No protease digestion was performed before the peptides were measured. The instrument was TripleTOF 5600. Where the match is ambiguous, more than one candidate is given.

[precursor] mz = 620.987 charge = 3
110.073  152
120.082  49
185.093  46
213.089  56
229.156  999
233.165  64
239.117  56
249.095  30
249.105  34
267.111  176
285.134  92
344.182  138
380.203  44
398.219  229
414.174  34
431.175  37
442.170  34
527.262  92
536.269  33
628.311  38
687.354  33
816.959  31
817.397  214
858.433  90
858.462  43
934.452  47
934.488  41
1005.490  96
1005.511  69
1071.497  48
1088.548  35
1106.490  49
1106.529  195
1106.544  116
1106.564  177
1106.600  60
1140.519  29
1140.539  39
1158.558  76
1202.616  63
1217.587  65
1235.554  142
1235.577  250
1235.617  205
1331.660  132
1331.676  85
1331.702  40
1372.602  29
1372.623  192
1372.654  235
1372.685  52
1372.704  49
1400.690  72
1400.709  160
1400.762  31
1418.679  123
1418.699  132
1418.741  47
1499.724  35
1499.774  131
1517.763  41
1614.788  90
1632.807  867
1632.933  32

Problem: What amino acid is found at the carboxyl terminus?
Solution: L/I = leucine or isoleucine.

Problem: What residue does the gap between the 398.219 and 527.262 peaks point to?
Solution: The interval measures 129.043 and matches glutamate (E), residue mass 129.043.

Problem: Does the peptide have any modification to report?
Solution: No.

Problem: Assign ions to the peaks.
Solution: [(229.156, "y2 +PL"), (344.182, "y3 +D"), (398.219, "b3 +IFH"), (527.262, "b4 +E"), (628.311, "b5 +T"), (1331.676, "b11"), (1418.699, "b12 +S"), (1517.763, "b13 +V"), (1632.807, "b14 +D"), (380.203, "b3-H2O"), (536.269, "b9-H2O^2"), (1400.690, "b12-H2O"), (1499.774, "b13-H2O"), (1614.788, "b14-H2O"), (233.165, "a2"), (185.093, "internal DP-CO"), (213.089, "internal DP"), (267.111, "internal HE"), (285.134, "internal FH"), (431.175, "internal ESVD"), (110.073, "imm(H)"), (120.082, "imm(F)")]

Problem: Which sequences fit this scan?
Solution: IFHETFGRTLESVDPL
Chance of being right: 99%

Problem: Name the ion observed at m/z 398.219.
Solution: m/z 398.219 represents b3, namely the first 3 residues (IFH), charge 1+.

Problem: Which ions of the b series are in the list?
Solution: b3, b4, b5, b11, b12, b13 and b14.